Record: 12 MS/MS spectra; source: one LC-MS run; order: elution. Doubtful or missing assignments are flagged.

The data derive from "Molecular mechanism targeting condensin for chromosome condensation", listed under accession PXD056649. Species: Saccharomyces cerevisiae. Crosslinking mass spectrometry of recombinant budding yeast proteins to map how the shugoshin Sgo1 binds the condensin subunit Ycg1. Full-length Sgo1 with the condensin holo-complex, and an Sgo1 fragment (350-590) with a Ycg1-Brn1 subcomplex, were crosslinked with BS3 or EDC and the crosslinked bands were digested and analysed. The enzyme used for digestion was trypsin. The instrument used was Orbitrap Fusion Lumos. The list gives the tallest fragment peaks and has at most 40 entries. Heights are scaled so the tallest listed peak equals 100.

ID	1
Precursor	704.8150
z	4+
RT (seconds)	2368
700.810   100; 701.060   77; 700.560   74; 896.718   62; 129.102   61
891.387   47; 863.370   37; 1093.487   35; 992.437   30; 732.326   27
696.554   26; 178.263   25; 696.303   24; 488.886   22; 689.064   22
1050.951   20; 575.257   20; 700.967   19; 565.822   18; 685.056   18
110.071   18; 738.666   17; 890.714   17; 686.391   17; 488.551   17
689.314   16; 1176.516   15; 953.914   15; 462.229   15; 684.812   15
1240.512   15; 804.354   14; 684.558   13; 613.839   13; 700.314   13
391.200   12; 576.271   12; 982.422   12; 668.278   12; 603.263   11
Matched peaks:
462.229  y(4)
576.271  y(5) +N
804.354  y(7) +NN
891.387  y(8) +S
992.437  y(9) +T
1093.487  y(10) +T
1240.512  y(11) +M(+15.99)
982.422  y(17)^2
1050.951  y(18)^2 +H
700.967  y(18)^3
738.666  y(19)^3 +I
896.718  y(23)^3
603.263  b(5)
732.326  b(12)^2
488.551  b(12)^3
575.257  b(14)^3 +LM(+15.99)
890.714  b(23)^3
129.102  y(1)-H2O
1176.516  y(11)-CH4SO
700.314  precursor-H2O^4
700.560  precursor-NH3^4
110.071  immonium H
488.886  b(12)^3+i
700.810  precursor-NH3^4+i
701.060  precursor-NH3^4+2i
Assignment: KTEDEIHEDTAH(+57.02)LM(+15.99)TTSNNNSNNK
Match probability: 30%
Runners-up: KTEDEIH(+57.02)EDTAHLM(+15.99)TTSNNNSNNK [25%]; KTEDEIHED(+57.02)TAHLM(+15.99)TTSNNNSNNK [10%]; KTEDEIHE(+57.02)DTAHLM(+15.99)TTSNNNSNNK [10%]; none of these [25%]
Positional isomers that this scan does not fully resolve.

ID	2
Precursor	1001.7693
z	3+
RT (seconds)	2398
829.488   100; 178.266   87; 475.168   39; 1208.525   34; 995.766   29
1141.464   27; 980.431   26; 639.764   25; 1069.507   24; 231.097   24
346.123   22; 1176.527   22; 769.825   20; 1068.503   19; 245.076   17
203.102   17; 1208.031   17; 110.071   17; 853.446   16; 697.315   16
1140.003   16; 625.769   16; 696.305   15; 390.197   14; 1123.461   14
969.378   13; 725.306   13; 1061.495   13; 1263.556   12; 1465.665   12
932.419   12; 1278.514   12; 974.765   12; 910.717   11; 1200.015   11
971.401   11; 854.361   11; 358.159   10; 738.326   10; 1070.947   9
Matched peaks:
390.197  y(3) +NEK
1061.495  y(9)
1176.527  y(10) +N(+0.98)
1263.556  y(11) +S
1465.665  y(13) +TT
1140.003  y(20)^2
1208.525  y(21)^2 +H
231.097  b(2) +TE
346.123  b(3) +D
475.168  b(4) +E
725.306  b(6) +IH
854.361  b(7) +E
969.378  b(8) +D
1141.464  b(10) +TA
1278.514  b(11) +H
639.764  b(11)^2
696.305  b(12)^2 +L
769.825  b(13)^2 +M(+15.99)
1200.015  y(21)-NH3^2
1123.461  b(10)-H2O
203.102  a(2)
697.315  a(6)
980.431  precursor-CH4SO^3
995.766  precursor-H2O^3
245.076  int ED
358.159  int DEI
110.071  immonium H
Assignment: TEDEIHEDTAHLM(+15.99)TTSN(+0.98)NNSNNKNEK
Match probability: 65%
Runners-up: TEDEIHEDTAHLM(+15.99)TTSNNNSNN(+0.98)KNEK [10%]; TEDEIHEDTAHLM(+15.99)TTSNNNSN(+0.98)NKNEK [10%]; TEDEIHEDTAHLM(+15.99)TTSNNN(+0.98)SNNKNEK [5%]
Positional isomers that this scan does not fully resolve.

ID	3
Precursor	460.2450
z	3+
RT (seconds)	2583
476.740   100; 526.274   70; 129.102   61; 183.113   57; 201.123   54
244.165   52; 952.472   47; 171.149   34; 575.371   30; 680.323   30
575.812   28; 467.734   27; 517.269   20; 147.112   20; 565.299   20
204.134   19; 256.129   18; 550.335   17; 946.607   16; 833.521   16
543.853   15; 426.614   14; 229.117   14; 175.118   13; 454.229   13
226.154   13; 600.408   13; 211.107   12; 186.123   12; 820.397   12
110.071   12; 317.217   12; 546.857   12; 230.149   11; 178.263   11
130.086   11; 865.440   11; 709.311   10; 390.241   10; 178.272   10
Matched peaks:
147.112  y(1) +K
244.165  y(2) +P
565.299  y(5) +YGT
680.323  y(6) +D
865.440  y(7) +K(+57.02)
952.472  y(8) +S
476.740  y(8)^2
526.274  y(9)^2 +V
575.812  y(10)^2 +V
229.117  b(2) +EV
129.102  y(1)-H2O
130.086  y(1)-NH3
226.154  y(2)-H2O
467.734  y(8)-H2O^2
517.269  y(9)-H2O^2
211.107  b(2)-H2O
201.123  a(2)
256.129  int GTP
Assignment: EVVVSK(+57.02)DYGTPK
Match probability: 75%
Runners-up: none of these [25%]

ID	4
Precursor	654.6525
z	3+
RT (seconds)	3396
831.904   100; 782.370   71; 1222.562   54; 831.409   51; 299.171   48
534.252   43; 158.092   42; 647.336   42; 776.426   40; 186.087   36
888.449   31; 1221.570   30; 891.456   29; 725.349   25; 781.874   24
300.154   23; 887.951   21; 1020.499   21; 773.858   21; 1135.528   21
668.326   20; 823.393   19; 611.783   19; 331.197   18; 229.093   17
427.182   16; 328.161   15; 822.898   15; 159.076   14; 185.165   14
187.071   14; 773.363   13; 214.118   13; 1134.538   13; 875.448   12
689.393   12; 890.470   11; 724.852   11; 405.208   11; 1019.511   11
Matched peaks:
331.197  y(3) +PSK
689.393  y(6) +TTR
776.426  y(7) +S
891.456  y(8) +N(+0.98)
1020.499  y(9) +E
1135.528  y(10) +D
1222.562  y(11) +S
611.783  y(11)^2
668.326  y(12)^2 +L
725.349  y(13)^2 +N
782.370  y(14)^2 +N
831.904  y(15)^2 +V
888.449  y(16)^2 +I
187.071  b(2) +N(+0.98)A
300.154  b(3) +I
773.363  y(14)-H2O^2
773.858  y(14)-NH3^2
822.898  y(15)-H2O^2
823.393  y(15)-NH3^2
159.076  a(2)
214.118  int VN
229.093  int NN
328.161  int VNN
Assignment: N(+0.98)AIVNNLSDEN(+0.98)STTRPSK
Match probability: 70%
Runners-up: NAIVNNLSDEN(+0.98)STTRPSK as its M+1 isotope [25%]
A deamidated peptide is hard to tell from a heavier isotope of the unmodified one.

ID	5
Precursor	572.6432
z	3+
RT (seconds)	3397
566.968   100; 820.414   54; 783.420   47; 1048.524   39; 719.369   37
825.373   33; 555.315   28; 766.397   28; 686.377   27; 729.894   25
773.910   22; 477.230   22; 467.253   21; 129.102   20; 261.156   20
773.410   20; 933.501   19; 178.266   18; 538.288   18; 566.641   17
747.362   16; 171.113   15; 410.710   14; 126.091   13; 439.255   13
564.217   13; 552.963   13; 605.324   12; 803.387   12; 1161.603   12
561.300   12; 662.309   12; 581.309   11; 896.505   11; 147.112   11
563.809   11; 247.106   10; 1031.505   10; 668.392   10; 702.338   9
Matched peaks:
147.112  y(1) +K
261.156  y(2) +N
477.230  y(4) +SE
605.324  y(5) +K
719.369  y(6) +N
820.414  y(7) +T
410.710  y(7)^2
933.501  y(8) +I
467.253  y(8)^2
1048.524  y(9) +D
1161.603  y(10) +L
581.309  y(10)^2
686.377  y(12)^2 +PL
729.894  y(13)^2 +S
773.410  y(14)^2 +S
171.113  b(1) +(+42.01)-K
555.315  b(5)
668.392  b(6) +L
783.420  b(7) +D
896.505  b(8) +I
129.102  y(1)-H2O
702.338  y(6)-NH3
803.387  y(7)-NH3
1031.505  y(9)-NH3
538.288  b(5)-NH3
766.397  b(7)-NH3
566.641  precursor-H2O^3
566.968  precursor-NH3^3
439.255  int PLLD
773.910  y(14)^2+i
Assignment: (+42.01)-KSSPLLDITNKSENK
Match probability: 90%
Modifications: acetylation on the N-terminus

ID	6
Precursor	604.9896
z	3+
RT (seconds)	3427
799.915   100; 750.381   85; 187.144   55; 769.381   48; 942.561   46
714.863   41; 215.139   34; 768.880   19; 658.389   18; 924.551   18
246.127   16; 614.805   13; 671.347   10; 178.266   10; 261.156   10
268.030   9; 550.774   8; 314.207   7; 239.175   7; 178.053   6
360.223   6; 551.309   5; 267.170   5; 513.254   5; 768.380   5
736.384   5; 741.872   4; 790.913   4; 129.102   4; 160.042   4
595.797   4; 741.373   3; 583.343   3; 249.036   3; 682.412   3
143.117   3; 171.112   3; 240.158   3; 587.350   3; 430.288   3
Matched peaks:
430.288  y(3) +VRR
550.774  y(9)^2
614.805  y(10)^2 +Q
671.347  y(11)^2 +I
714.863  y(12)^2 +S
750.381  y(13)^2 +A
799.915  y(14)^2 +V
215.139  b(2) +TL
314.207  b(3) +V
741.373  y(13)-H2O^2
741.872  y(13)-NH3^2
790.913  y(14)-H2O^2
187.144  a(2)
143.117  int VA-CO
171.112  int VA
Assignment: TLVASIQND(+57.02)PSAEVRR
Match probability: 20%
Runners-up: TLVASIQNDPSAE(+57.02)VRR [20%]; none of these [60%]
Positional isomers that this scan does not fully resolve.

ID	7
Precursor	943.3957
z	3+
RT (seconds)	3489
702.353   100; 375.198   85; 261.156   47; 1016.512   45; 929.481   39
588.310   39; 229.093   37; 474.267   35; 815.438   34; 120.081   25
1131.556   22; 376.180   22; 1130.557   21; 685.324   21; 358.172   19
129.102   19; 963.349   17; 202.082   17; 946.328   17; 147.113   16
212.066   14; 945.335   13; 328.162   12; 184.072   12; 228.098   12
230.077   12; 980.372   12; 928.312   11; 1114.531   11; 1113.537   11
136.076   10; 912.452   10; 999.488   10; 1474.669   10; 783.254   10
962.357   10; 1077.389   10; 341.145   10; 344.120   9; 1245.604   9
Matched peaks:
147.113  y(1) +K
261.156  y(2) +N
375.198  y(3) +N
474.267  y(4) +V
588.310  y(5) +N
702.353  y(6) +N
815.438  y(7) +I
929.481  y(8) +N
1016.512  y(9) +S
1130.557  y(10) +N
980.372  b(9)
129.102  y(1)-H2O
358.172  y(3)-NH3
685.324  y(6)-NH3
912.452  y(8)-NH3
999.488  y(9)-NH3
1113.537  y(10)-NH3
228.098  b(3)-H2O
962.357  b(9)-H2O
963.349  b(9)-NH3
1077.389  b(10)-NH3
184.072  int SN-H2O
202.082  int SN
229.093  int NN
230.077  int NN(+0.98)
328.162  int NNV
344.120  int NNN(+0.98)
120.081  immonium F
136.076  immonium Y
1131.556  y(10)+i
Assignment: GTSNNNN(+0.98)NYNNFDNNNSNINNVNNK
Match probability: 20%
Runners-up: GTSNN(+0.98)NNNYNNFDNNNSNINNVNNK [20%]; GTSNNN(+0.98)NNYNNFDNNNSNINNVNNK [20%]; GTSN(+0.98)NNNNYNNFDNNNSNINNVNNK [15%]; none of these [25%]
Positional isomers that this scan does not fully resolve.

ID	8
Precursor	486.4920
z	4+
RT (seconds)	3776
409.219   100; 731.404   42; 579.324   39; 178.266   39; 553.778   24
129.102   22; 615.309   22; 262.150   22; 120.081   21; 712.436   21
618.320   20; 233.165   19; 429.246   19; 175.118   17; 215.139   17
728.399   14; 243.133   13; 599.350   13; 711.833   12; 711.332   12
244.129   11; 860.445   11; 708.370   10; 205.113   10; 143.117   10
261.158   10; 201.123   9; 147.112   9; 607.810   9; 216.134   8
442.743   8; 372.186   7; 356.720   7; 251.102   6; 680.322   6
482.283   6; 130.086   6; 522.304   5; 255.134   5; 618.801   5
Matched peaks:
175.118  y(1) +R
262.150  y(2) +S
409.219  y(3) +F
205.113  y(3)^2
522.304  y(4) +I
579.324  y(5) +G
708.370  y(6) +E
372.186  b(3) +KQN(+0.98)
553.778  b(9)^2
711.332  b(12)^2 +EEG
120.081  b(2)-H2O^2
860.445  b(7)-NH3
215.139  int LT
233.165  int IF-CO
261.158  int IF
711.833  b(12)^2+i
Assignment: KQN(+0.98)YKLTNDEEGIFSR
Match probability: 60%
Runners-up: KQ(+0.98)NYKLTNDEEGIFSR [35%]
Positional isomers that this scan does not fully resolve.

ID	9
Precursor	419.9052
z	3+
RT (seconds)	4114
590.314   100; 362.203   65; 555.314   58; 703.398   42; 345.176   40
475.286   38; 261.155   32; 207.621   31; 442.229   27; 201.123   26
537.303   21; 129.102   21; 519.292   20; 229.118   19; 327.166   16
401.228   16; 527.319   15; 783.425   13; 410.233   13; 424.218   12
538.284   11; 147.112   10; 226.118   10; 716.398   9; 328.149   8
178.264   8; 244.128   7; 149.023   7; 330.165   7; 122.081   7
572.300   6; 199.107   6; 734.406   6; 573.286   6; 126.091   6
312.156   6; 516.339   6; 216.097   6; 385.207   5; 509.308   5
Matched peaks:
147.112  y(1) +K
261.155  y(2) +N
362.203  y(3) +T
475.286  y(4) +I
590.314  y(5) +D
703.398  y(6) +L
345.176  b(3) +(+42.01)-KSS
442.229  b(4) +P
555.314  b(5) +L
783.425  b(7) +LD
129.102  y(1)-H2O
244.128  y(2)-NH3
572.300  y(5)-H2O
573.286  y(5)-NH3
327.166  b(3)-H2O
328.149  b(3)-NH3
424.218  b(4)-H2O
537.303  b(5)-H2O
538.284  b(5)-NH3
527.319  a(5)
201.123  int LD-CO
216.097  int TN
229.118  int LD
312.156  int DIT-H2O
330.165  int DIT
385.207  int SSPL
Assignment: (+42.01)-KSSPLLDITNK
Match probability: 85%
Runners-up: none of these [15%]
Modifications: acetylation on the N-terminus

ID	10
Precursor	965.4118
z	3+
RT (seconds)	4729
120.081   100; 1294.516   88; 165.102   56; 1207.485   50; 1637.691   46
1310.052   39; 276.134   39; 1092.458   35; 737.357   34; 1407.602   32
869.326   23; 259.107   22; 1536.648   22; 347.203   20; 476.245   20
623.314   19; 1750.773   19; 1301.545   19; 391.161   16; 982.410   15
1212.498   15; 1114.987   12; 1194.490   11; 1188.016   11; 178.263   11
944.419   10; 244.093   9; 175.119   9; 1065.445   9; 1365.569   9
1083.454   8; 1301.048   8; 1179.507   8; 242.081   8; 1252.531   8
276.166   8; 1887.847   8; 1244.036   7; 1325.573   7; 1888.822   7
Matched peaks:
175.119  y(1) +R
276.166  y(2) +T
347.203  y(3) +A
476.245  y(4) +E
623.314  y(5) +F
737.357  y(6) +N
1092.458  y(9) +N(-17.03)EE
1207.485  y(10) +D
1294.516  y(11) +S
1407.602  y(12) +L
1536.648  y(13) +E
1637.691  y(14) +T
1750.773  y(15) +L
1887.847  y(16) +H
944.419  y(16)^2
1188.016  y(20)^2
1252.531  y(21)^2 +E
276.134  b(2) +FQ
391.161  b(3) +D
165.102  y(3)-H2O^2
1114.987  y(19)-NH3^2
1179.507  y(20)-NH3^2
1365.569  y(23)-NH3^2
259.107  b(2)-NH3
244.093  int QD
120.081  immonium F
Assignment: FQDEEQTEHLTELSDN(-17.03)EENFEATR
Match probability: 70%
Runners-up: none of these [30%]

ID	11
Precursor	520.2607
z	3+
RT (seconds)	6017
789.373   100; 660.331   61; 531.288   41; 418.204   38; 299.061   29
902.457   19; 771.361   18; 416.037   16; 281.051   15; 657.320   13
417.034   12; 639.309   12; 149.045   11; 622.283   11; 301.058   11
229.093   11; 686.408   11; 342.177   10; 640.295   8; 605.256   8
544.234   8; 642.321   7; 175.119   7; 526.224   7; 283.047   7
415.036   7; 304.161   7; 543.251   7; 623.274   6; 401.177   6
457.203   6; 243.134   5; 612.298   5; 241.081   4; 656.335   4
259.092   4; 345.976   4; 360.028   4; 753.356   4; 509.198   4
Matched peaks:
175.119  y(1) +R
304.161  y(2) +E
418.204  y(3) +N
531.288  y(4) +I
660.331  y(5) +E
789.373  y(6) +E
902.457  y(7) +I
229.093  b(2) +NN
342.177  b(3) +L
457.203  b(4) +N(+0.98)
544.234  b(5) +S
657.320  b(6) +L
401.177  y(3)-NH3
642.321  y(5)-H2O
771.361  y(6)-H2O
526.224  b(5)-H2O
639.309  b(6)-H2O
640.295  b(6)-NH3
241.081  int EE-H2O
243.134  int IE
259.092  int EE
Assignment: NNLN(+0.98)SLIEEINER
Match probability: 95%
Modifications: deamidation on N4

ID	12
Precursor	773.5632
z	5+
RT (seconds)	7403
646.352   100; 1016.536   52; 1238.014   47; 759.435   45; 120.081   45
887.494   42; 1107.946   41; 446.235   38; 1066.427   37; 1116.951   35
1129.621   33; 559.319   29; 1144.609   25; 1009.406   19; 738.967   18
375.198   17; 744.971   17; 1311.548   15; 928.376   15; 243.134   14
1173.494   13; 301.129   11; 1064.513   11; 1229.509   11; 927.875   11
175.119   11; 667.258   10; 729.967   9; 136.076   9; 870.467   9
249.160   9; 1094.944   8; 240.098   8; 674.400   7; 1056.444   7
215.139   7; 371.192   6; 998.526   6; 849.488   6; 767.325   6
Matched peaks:
175.119  y(1) +R
375.198  y(3) +AE
446.235  y(4) +A
559.319  y(5) +I
646.352  y(6) +S
759.435  y(7) +L
887.494  y(8) +Q
1016.536  y(9) +E
1129.621  y(10) +I
301.129  b(2) +YH
667.258  b(5) +HND
927.875  b(15)^2
1009.406  b(16)^2 +Y
1066.427  b(17)^2 +N
1116.951  b(18)^2 +T
744.971  b(18)^3
1173.494  b(19)^2 +L
1238.014  b(20)^2 +E
1311.548  b(21)^2 +F
870.467  y(8)-NH3
998.526  y(9)-H2O
1107.946  b(18)-H2O^2
1229.509  b(20)-NH3^2
215.139  int TL
243.134  int LE
371.192  int IEQ
120.081  immonium F
136.076  immonium Y
928.376  b(15)^2+i
Assignment: YHHNDISND(+57.02)SQSHFDYNTLEFIIEQLSIAAER
Match probability: 30%
Runners-up: YHH(+57.02)NDISNDSQSHFDYNTLEFIIEQLSIAAER [10%]; YHHNDISNDSQSH(+57.02)FDYNTLEFIIEQLSIAAER [10%]; none of these [50%]
Positional isomers that this scan does not fully resolve.